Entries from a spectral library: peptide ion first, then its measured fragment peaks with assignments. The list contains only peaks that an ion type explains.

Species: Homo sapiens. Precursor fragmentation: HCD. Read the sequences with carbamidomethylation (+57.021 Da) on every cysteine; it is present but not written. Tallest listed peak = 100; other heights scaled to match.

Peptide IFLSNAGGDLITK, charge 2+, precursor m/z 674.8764
120.081	80	immonium F
129.103	11	y_1-H2O
130.087	6	y_1-NH3
147.114	8	y_1
158.093	2	NA-CO internal
173.129	2	LS-CO internal
183.114	3	LS-H2O internal
186.088	2	NA internal
201.124	8	LS internal
202.083	3	SN internal
227.175	1	LI internal
230.078	2	GGD internal
230.150	3	y_2-H2O
233.166	100	a_2
248.161	21	y_2
261.161	60	b_2
273.120	2	SNA internal
315.168	5	LSN internal
343.163	2	GGDL internal
361.248	3	y_3
374.243	2	b_3
474.331	12	y_4
646.381	3	y_6
703.402	27	y_7
774.440	12	y_8
888.479	9	y_9
975.515	21	y_10
1088.596	12	y_11
Probability: 99%

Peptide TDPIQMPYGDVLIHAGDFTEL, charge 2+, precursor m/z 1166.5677
110.072	3	immonium H
120.081	3	immonium F
136.076	4	immonium Y
183.149	26	PI-CO internal
211.145	21	PI internal
217.082	3	b_2
231.097	3	TE internal
232.111	2	QM-CO internal
242.151	3	IQ internal
243.135	3	y_2-H2O
260.107	9	QM internal
314.135	24	b_3
326.169	2	DPI internal
339.203	92	PIQ internal
381.152	3	HAGD internal
399.224	9	a_4
427.220	17	b_4
433.171	5	PYGD internal
470.243	21	PIQM internal
532.240	4	PYGDV internal
537.268	4	b_5-H2O
538.256	3	b_5-NH3
555.279	39	b_5
645.325	9	PYGDVL internal
668.306	12	b_6-H2O
669.297	5	b_6-NH3
686.319	56	b_6
889.410	34	y_8
1002.491	14	y_9
1050.022	4	y_19-NH3++
1058.524	19	y_19++
1115.564	10	y_10
1214.629	5	y_11
1386.683	15	y_13
1549.751	5	y_14
1628.808	4	y_15-H2O
1646.815	86	y_15
1647.812	100	y_15 13C
1777.822	27	y_16
1888.874	10	y_17-NH3
Probability: 99%

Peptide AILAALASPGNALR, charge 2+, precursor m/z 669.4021
157.134	25	a_2
175.120	5	y_1
185.129	35	b_2
199.181	6	IL-CO internal
227.177	5	IL internal
256.166	26	LAA internal
298.213	34	b_3
327.204	37	AALA internal
341.255	6	a_4
369.252	23	b_4
412.294	8	a_5
440.288	31	b_5
553.371	7	b_6
627.361	65	y_6
714.392	74	y_7
785.429	100	y_8
898.514	76	y_9
969.548	43	y_10
1040.590	36	y_11
Probability: 99%

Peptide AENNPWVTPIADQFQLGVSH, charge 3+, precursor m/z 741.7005
156.077	75	y_1
159.092	12	immonium W
173.092	7	a_2
183.149	61	PI-CO internal
199.108	10	TP internal
201.086	15	b_2
201.124	6	VT internal
211.144	31	PI internal
225.098	34	y_2-H2O
242.150	5	QL internal
243.109	98	y_2
244.092	26	EN internal
256.144	15	PW-CO internal
276.132	9	QF internal
282.181	14	PIA internal
284.139	44	PW internal
312.157	8	y_6-NH3++
312.191	9	TPI internal
315.130	10	b_3
342.175	12	y_3
383.205	12	PWV internal
397.206	33	PIAD internal
399.197	100	y_4
412.144	12	b_4-NH3
429.173	33	b_4
484.257	12	PWVT internal
512.284	66	y_5
525.269	8	PIADQ internal
623.315	40	y_6-NH3
640.339	33	y_6
656.336	15	y_12++
672.338	9	PIADQF internal
695.280	11	b_6-NH3
706.859	11	y_13++
712.312	9	b_6
787.408	78	y_7
794.345	31	b_7-NH3
811.373	38	b_7
894.407	14	b_8-H2O
895.401	26	b_8-NH3
897.452	8	y_8-H2O
898.443	25	y_8-NH3
912.415	33	b_8
915.469	14	y_8
1030.487	44	y_9
1084.520	11	y_10-NH3
1101.526	67	y_10
1311.661	26	y_12
Probability: 99%

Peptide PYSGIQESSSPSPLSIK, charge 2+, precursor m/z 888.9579
129.103	6	y_1-H2O
130.087	4	y_1-NH3
136.076	13	immonium Y
147.113	23	y_1
233.129	100	a_2
242.151	3	IQ internal
251.102	5	YS internal
258.110	7	QE internal
258.145	7	SGI internal
260.199	14	y_2
261.125	68	b_2
280.167	16	SPL-H2O internal
298.177	6	SPL internal
347.229	28	y_3
348.158	49	b_3
386.204	8	SGIQ internal
387.167	15	b_4-H2O
405.177	44	b_4
490.268	78	a_5
518.265	44	b_5
557.368	50	y_5
628.311	5	b_6-H2O
646.322	20	b_6
741.454	72	y_7
775.365	20	b_7
828.487	35	y_8
879.942	22	precursor-H2O++
880.455	46	precursor-NH3++
915.518	34	y_9
1002.553	81	y_10
1113.587	5	y_11-H2O
1131.591	51	y_11
1220.545	13	b_12
1241.640	17	y_12-H2O
1242.636	38	y_12-NH3
1259.648	57	y_12
1372.740	5	y_13
1412.716	5	y_14-NH3
1429.751	27	y_14
1516.795	42	y_15
Probability: 99%

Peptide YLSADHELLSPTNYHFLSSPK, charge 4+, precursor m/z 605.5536
226.154	4	y_2-H2O
244.166	19	y_2
249.160	100	a_2
277.155	15	b_2
331.196	5	y_3
489.758	6	y_8++
531.311	7	y_5
623.989	9	y_16+++
645.828	22	y_11++
678.386	9	y_6
680.335	9	y_12-H2O++
689.347	20	y_12++
715.017	50	y_19+++
752.715	9	y_20+++
815.442	18	y_7
1092.548	8	y_9
Probability: 99%